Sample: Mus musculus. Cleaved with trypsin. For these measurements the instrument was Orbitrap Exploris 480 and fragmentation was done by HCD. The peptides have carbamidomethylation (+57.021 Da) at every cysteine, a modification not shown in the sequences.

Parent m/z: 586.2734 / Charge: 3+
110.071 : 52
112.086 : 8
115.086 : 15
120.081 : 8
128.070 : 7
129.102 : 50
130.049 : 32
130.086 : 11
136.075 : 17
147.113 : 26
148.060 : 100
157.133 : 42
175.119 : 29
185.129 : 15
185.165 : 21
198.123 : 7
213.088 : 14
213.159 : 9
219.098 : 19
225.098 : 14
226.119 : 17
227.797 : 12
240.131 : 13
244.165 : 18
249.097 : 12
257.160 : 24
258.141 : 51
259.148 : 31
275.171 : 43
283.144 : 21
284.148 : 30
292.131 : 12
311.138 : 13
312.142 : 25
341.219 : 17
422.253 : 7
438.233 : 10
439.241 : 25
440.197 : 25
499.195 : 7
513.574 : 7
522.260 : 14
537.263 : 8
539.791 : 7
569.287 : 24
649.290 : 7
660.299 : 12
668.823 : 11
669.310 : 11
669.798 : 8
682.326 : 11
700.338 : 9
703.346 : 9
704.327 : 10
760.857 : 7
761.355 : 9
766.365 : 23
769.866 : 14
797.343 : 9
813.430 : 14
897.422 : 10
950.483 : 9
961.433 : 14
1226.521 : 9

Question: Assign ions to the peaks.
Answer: y_1 +E (148.060), y_2 +A (219.098), b_2 +AL (185.129), b_6 (700.338), b_7 +L (813.430), b_8 +H (950.483), b_9 2+ +K (539.791), b_11 2+ +EE (668.823), b_13 2+ +SD (769.866), y_1-H2O (130.049), b_6-H2O (682.326), b_12-H2O 2+ (703.346), b_13-H2O 2+ (760.857), b_13-NH3 2+ (761.355), a_2 (157.133), imm(H) (110.071), imm(Y) (136.075)

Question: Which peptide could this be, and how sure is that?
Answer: ALQHSYLHKEESDAE, probability 99%